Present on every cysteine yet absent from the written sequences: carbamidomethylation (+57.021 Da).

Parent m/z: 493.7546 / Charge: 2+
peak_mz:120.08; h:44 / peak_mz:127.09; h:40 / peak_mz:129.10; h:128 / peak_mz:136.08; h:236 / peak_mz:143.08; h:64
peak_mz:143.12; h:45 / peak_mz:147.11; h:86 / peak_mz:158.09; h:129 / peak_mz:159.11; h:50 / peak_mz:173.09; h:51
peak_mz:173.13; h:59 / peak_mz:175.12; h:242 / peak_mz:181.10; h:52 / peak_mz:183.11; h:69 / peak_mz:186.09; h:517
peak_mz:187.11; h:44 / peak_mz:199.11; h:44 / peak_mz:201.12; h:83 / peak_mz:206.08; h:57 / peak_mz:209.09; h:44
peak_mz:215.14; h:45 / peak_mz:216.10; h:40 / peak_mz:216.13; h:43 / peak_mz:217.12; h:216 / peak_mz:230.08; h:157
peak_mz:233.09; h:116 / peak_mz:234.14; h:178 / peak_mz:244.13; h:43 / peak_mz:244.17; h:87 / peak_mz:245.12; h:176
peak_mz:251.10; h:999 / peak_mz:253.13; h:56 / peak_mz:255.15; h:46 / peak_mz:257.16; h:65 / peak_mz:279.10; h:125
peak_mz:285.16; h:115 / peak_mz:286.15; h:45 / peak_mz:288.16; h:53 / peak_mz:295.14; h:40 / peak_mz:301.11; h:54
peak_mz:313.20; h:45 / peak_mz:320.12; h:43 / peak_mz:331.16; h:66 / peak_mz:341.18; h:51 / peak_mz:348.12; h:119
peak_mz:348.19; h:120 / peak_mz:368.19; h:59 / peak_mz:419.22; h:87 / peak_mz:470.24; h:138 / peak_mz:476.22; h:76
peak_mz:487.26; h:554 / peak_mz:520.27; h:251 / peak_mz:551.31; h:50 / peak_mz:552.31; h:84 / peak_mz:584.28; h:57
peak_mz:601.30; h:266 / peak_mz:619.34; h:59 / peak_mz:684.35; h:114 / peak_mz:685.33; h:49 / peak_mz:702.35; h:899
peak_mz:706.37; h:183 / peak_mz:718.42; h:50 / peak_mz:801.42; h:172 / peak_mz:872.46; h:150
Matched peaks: y1 (175.12), y4 (487.26), y4 2+ (244.13), y5 (601.30), y6 (702.35), y7 (801.42), y8 (872.46), b2 (186.09), b3 (285.16), y2-NH3 (286.15), y4-NH3 (470.24), y5-NH3 (584.28), y6-H2O (684.35), y6-NH3 (685.33), b4-H2O (368.19), a2 (158.09), a3 (257.16), int(VT-CO) (173.13), int(VT-H2O) (183.11), int(VT) (201.12), int(TN) (216.10)
First choice: [+43.0058]-AAVTNPSQR (prob. 99%)
Modified residues: carbamylation on the N-terminus
Elemental formula: C39H67N15O15
Theoretical neutral mass: 985.4941 Da
Backbone bonds with an ion: 6 of 8
Stretches of unproven order: P6-Q8

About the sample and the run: Sample species: Homo sapiens. Recorded for this sample: clinical group: histologically normal; time: adult; material: monocytes; extract: basic reversed-phase peptide fractionation; method: basic reversed-phase fractionation, LTQ Orbitrap Elite; fraction: 09. The method of fragmentation was HCD.